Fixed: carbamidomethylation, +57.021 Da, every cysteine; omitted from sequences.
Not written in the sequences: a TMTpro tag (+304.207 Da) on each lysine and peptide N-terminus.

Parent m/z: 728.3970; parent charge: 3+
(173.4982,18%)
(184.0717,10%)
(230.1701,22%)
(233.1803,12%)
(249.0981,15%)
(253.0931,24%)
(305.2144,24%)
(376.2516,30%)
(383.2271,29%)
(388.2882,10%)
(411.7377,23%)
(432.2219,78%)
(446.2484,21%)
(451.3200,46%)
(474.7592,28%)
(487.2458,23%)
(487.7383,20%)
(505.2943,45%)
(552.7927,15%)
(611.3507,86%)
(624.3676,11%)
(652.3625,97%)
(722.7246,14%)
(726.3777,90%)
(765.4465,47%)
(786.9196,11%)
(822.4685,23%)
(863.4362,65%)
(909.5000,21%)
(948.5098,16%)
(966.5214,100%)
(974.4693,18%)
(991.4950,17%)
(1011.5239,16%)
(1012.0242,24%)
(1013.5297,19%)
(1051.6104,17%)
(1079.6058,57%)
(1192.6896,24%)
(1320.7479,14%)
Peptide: AEFLGSGLLQHDCK (confident)
Molecular formula: C84[13C]14H157N21[15N]4O28S; Theoretical neutral mass: 2182.1702 Da; Precursor mass error: -0.5 ppm; Intensity explained: 81%; Bonds covered: 13 of 13; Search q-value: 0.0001; From protein: Long-chain-fatty-acid--CoA ligase 6 (Acsl6, P33124); Residues whose order the peaks leave open: none
Peaks accounted for:
(173.4982,18%) ?
(184.0717,10%) ?
(230.1701,22%) ?
(233.1803,12%) ?
(249.0981,15%) ?
(253.0931,24%) HD internal
(305.2144,24%) intact tag
(376.2516,30%) b1
(383.2271,29%) ?
(388.2882,10%) ?
(411.7377,23%) ?
(432.2219,78%) y4^2+
(446.2484,21%) ?
(451.3200,46%) y1
(474.7592,28%) ?
(487.2458,23%) y5-H2O^2+
(487.7383,20%) y5-NH3^2+
(505.2943,45%) b2
(552.7927,15%) y6^2+
(611.3507,86%) y2
(624.3676,11%) a3
(652.3625,97%) b3
(722.7246,14%) precursor-NH3^3+
(726.3777,90%) y3
(765.4465,47%) b4
(786.9196,11%) b12^2+
(822.4685,23%) b5
(863.4362,65%) y4
(909.5000,21%) b6
(948.5098,16%) b7-H2O
(966.5214,100%) b7
(974.4693,18%) y5-NH3
(991.4950,17%) y5
(1011.5239,16%) ?
(1012.0242,24%) ?
(1013.5297,19%) ?
(1051.6104,17%) a8
(1079.6058,57%) b8
(1192.6896,24%) b9
(1320.7479,14%) b10

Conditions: The biological material was derived from Rattus norvegicus. Sample details: material: whole brain. Digestion of the proteins employed trypsin. Recorded with HCD fragmentation (instrument: Orbitrap Fusion).